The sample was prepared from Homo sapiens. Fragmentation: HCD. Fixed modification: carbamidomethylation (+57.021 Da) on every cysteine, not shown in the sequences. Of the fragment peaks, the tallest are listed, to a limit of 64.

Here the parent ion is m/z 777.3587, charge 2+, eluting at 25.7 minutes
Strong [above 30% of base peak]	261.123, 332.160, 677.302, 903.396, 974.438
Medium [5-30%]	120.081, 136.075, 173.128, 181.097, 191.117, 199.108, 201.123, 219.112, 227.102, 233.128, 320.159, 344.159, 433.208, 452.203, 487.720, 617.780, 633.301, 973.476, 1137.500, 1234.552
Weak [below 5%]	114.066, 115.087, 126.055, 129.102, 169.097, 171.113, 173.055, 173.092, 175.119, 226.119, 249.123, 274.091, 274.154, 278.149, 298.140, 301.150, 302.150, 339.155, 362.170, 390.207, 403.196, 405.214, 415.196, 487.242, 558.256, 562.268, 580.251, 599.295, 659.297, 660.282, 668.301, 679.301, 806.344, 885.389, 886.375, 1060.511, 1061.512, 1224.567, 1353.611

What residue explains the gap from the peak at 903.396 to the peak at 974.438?
For a gap of 71.042, the match is alanine (A), with residue mass 71.037.

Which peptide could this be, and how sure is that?
1) AFTPYAPEPGSTCR (high)

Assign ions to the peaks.
y1+ = 175.119, y5+ = 580.251, y6+ = 677.302, y7+ = 806.344, y8+ = 903.396, y8++ = 452.203, y9+ = 974.438, y9++ = 487.720, y10+ = 1137.500, y11+ = 1234.552, y11++ = 617.780, y12++ = 668.301, b2+ = 219.112, b3+ = 320.159, y6-H2O+ = 659.297, y6-NH3+ = 660.282, y8-H2O+ = 885.389, y8-NH3+ = 886.375, b3-H2O+ = 302.150, b5-H2O+ = 562.268, b6-H2O+ = 633.301, a2+ = 191.117, AP internal = 169.097, TP-CO internal = 171.113, TP-H2O internal = 181.097, TP internal = 199.108, PE internal = 227.102, PY-CO internal = 233.128, FT internal = 249.123, PY internal = 261.123, APE internal = 298.140, PYA internal = 332.160, TPY-H2O internal = 344.159, TPY internal = 362.170, TPYA internal = 433.208, PYAPE internal = 558.256, F immonium = 120.081, Y immonium = 136.075

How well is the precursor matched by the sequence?
Expected m/z 777.3563; deviation +3.1 ppm.

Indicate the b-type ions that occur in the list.
b2 and b3.

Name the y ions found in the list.
y1, y5, y6, y7, y8, y9, y10, y11 and y12.